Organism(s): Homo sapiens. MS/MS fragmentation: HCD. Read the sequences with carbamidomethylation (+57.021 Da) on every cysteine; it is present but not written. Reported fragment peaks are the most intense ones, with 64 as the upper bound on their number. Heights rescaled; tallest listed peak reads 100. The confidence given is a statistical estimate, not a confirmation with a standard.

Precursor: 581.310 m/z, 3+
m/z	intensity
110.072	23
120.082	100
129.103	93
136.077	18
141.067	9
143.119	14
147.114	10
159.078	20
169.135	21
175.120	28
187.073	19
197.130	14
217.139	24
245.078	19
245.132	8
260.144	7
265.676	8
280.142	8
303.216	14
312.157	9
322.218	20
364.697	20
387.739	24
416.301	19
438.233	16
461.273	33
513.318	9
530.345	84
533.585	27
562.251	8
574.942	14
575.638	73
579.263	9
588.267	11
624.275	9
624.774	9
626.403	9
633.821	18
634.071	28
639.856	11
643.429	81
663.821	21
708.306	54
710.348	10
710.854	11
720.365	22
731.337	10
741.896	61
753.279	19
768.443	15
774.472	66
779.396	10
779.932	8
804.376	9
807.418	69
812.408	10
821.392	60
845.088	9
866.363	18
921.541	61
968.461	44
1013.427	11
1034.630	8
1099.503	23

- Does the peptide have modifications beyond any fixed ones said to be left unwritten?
  No modifications to list.

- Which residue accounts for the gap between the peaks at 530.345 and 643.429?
  The difference is 113.084, which corresponds to leucine or isoleucine (L/I), residue mass 113.084.

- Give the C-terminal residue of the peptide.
  R, arginine.

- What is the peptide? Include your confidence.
  KMGFDEIFMINLKR (prob. 90%)

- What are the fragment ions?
    120.082 Imm-F
  175.120 y1+
  217.139 int. MI-CO
  245.078 int. DE
  245.132 int. MI
  260.144 b2+
  265.676 y4++
  303.216 y2+
  322.218 y5++
  387.739 y6++
  416.301 y3+
  461.273 y7++
  513.318 y4-NH3+
  530.345 y4+
  575.638 precursor-NH3+++
  579.263 b5+
  626.403 y5-NH3+
  639.856 y10++
  643.429 y5+
  663.821 b11++
  708.306 b6+
  720.365 b12++
  741.896 y12++
  774.472 y6+
  807.418 y13++
  821.392 b7+
  921.541 y7+
  968.461 b8+
  1034.630 y8+
  1099.503 b9+

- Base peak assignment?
  m/z 120.082 = Imm-F; the immonium ion of phenylalanine.

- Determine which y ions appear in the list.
  y1, y2, y3, y4, y5, y6, y7, y8, y10, y12 and y13.

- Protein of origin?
  Procollagen galactosyltransferase 2 (COLGALT2, Q8IYK4), residues 338 to 351.